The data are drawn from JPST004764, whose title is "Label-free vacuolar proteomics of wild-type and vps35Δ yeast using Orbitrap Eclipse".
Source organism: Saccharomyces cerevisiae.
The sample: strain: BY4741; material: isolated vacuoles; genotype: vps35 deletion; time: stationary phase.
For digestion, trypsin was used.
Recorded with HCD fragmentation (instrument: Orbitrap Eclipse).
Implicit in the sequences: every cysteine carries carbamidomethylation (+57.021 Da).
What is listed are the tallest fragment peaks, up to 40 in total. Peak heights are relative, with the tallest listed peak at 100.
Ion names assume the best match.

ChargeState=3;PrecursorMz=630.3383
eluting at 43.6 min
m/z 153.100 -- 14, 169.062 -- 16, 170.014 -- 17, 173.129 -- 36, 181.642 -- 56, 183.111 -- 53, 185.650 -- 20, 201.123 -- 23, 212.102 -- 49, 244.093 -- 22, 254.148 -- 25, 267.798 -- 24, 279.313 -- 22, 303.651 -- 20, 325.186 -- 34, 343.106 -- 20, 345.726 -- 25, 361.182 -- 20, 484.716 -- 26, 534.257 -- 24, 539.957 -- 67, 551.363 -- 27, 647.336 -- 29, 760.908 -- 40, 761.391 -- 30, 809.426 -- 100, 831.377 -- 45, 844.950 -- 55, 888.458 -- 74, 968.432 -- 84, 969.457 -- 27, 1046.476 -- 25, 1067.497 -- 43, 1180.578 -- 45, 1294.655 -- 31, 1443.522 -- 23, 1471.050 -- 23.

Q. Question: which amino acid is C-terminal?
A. Arginine, symbol R.

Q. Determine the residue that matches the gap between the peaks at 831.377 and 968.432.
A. That is a gap of 137.055, so it matches histidine (H) (residue mass 137.059).

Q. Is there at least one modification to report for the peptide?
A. No, there is none to report.

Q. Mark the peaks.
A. 173.129 = a2+, 183.111 = b2-H2O+, 201.123 = b2+, 212.102 = int(PN), 254.148 = b3-H2O+, 325.186 = int(PNI), 484.716 = y9++, 534.257 = y10++, 539.957 = y15+++, 647.336 = y12++, 760.908 = y14++, 809.426 = y15++, 831.377 = y8+, 844.950 = y16++, 888.458 = y17++, 968.432 = y9+, 1067.497 = y10+, 1180.578 = y11+

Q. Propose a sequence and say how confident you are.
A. ISAPNIILVHGEANPMGR (confidence 0.99)